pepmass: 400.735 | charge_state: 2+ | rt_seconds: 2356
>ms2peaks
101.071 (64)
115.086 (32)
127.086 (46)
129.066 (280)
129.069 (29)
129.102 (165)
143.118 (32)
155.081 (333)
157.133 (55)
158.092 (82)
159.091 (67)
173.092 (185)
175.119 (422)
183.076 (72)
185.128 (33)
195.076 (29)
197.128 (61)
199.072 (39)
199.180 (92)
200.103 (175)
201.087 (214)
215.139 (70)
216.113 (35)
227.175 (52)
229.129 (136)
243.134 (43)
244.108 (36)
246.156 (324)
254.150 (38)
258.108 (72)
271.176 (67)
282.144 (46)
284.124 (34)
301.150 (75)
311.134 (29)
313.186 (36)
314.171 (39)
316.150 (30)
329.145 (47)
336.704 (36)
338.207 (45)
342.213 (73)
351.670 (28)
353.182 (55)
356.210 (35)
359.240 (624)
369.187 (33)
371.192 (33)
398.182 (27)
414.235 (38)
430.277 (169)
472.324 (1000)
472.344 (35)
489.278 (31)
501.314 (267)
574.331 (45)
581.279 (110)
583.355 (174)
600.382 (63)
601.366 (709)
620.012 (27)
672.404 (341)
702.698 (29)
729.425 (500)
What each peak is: y(1) +R 175.119, y(2) +A 246.156, y(3) +I 359.240, y(4) +L 472.324, y(5) +E 601.366, y(6) +A 672.404, y(6)^2 336.704, y(7) +G 729.425, b(2) +AG 129.066, b(3) +A 200.103, b(4) +E 329.145, y(1)-17 158.092, y(2)-17 229.129, y(3)-17 342.213, y(5)-18 583.355, y(7)-18^2 356.210, b(4)-18 311.134, a(2) 101.071, a(4) 301.150, internal IA-28 157.133, internal AE-28 173.092, internal AE-18 183.076, internal IA 185.128, internal LI-28 199.180, internal AE 201.087, internal EL-28 215.139, internal LI 227.175, internal EL 243.134, internal GAE 258.108, internal AEL 314.171, internal GAEL 371.192
Best hit: AGAELIAR, very strong, 99%
Share of listed intensity explained: 74%
Bonds covered: 7 of 7
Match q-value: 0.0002
Precursor neutral mass: 799.455 Da
Order not fixed by the main ion series: none

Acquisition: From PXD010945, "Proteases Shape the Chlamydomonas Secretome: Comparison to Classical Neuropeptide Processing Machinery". The analysed material came from Chlamydomonas reinhardtii. Cleaved with trypsin. MS used: Orbitrap Fusion.